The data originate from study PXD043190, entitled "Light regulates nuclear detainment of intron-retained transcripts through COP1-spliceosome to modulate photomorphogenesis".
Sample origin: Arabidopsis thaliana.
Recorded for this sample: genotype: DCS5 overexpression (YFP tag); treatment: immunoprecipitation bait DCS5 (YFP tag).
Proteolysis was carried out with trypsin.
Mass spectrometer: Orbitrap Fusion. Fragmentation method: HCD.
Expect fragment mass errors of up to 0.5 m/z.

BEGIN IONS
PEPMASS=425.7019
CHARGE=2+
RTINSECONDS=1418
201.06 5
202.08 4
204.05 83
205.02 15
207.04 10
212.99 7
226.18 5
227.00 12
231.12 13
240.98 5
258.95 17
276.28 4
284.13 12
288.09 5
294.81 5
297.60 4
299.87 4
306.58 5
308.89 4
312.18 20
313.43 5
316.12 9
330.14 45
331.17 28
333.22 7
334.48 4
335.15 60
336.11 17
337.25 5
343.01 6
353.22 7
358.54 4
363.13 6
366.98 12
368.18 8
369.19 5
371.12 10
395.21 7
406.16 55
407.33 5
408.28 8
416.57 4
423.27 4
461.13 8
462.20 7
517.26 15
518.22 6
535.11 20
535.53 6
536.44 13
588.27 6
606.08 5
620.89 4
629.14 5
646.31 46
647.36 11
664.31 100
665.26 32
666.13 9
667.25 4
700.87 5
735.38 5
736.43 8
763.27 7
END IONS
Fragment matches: 204.05: y2 +GK, 335.15: y3 +M, 406.16: y4 +A, 535.11: y5 +E, 664.31: y6 +E, 763.27: y7 +V, 316.12: b3 +SVE, 517.26: y5-H2O, 629.14: b6-H2O, 288.09: a3, 407.33: y4 M+1, 665.26: y6 M+1
Likeliest peptide: SVEEAMGK
Confidence: 99%
Runners-up: -
Modified residues: none
Calculated monoisotopic mass: 849.3902 Da
Precursor error: -1.1 ppm
Bonds covered: 6 of 7
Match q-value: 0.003
Observed mass: 849.389 Da
Peptide ends: one end was not made by the enzyme
Order not shown by the fragments: G7-K8